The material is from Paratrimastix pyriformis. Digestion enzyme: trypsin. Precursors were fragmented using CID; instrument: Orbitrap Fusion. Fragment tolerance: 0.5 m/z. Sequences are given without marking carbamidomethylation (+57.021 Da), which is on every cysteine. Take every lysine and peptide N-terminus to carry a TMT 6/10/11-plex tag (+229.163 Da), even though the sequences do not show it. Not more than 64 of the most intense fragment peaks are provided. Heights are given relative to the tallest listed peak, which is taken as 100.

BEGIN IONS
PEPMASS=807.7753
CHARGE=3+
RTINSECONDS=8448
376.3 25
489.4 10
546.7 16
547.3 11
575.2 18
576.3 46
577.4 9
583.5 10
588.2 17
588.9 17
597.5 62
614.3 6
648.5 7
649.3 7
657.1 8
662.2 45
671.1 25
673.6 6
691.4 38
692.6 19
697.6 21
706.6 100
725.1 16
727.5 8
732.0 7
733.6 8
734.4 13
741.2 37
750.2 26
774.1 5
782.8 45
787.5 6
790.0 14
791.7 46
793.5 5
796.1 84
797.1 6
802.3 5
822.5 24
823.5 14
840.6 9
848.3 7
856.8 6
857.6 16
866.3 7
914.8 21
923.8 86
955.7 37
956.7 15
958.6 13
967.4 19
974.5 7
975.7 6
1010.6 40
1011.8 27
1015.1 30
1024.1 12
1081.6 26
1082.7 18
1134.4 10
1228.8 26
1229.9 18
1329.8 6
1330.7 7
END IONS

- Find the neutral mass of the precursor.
  2420.304 Da, which is the difference m/z − 1.00728 multiplied by 3.

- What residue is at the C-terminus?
  The residue is lysine (K).

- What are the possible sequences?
  LEAALLDHTFASTMDSLK (confidence 99%)

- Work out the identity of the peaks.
  376.3	y_1
489.4	y_2
576.3	y_3
577.4	y_3 isotope
597.5	b_9(2+)
614.3	b_4
662.2	b_10-H2O(2+)
671.1	b_10(2+)
673.6	y_4-H2O
691.4	y_4
697.6	b_11-H2O(2+)
706.6	b_11(2+)
725.1	y_11-H2O(2+)
727.5	b_5
741.2	b_12-H2O(2+)
750.2	b_12(2+)
791.7	y_12(2+)
822.5	y_5
823.5	y_5 isotope
840.6	b_6
848.3	y_13(2+)
866.3	b_14(2+)
923.8	b_15(2+)
955.7	b_7
956.7	b_7 isotope
1010.6	y_7
1011.8	y_7 isotope
1081.6	y_8
1082.7	y_8 isotope
1228.8	y_9
1229.9	y_9 isotope
1329.8	y_10